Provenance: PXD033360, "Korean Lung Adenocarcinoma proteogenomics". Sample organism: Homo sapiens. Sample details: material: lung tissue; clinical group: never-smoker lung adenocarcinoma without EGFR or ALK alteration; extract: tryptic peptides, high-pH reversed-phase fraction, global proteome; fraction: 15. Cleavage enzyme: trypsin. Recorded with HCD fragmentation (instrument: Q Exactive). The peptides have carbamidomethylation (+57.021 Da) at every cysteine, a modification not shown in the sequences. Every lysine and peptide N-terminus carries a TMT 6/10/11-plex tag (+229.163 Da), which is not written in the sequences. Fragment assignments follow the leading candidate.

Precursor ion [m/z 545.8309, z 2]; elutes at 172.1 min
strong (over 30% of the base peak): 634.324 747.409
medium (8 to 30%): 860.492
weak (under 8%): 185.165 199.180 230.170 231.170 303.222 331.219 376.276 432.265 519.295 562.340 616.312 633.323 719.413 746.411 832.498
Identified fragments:
m/z 230.170: tag ion
m/z 231.170: y2
m/z 303.222: a1
m/z 331.219: b1
m/z 432.265: b2
m/z 519.295: b3
m/z 616.312: b4-H2O
m/z 634.324: b4
m/z 719.413: a5
m/z 747.409: b5
m/z 832.498: a6
m/z 860.492: b6
Candidate sequences:
1. TTSDLLLV, 0.99
Calculated monoisotopic mass: 1089.6484 Da
Mass error: -1.1 ppm
Matched intensity: 95%
Protein: UTP--glucose-1-phosphate uridylyltransferase (UGP2, Q16851)
Location: 397-404
Organism: Homo sapiens
Specificity: one end was not made by the enzyme
Order not shown by the fragments: L7-V8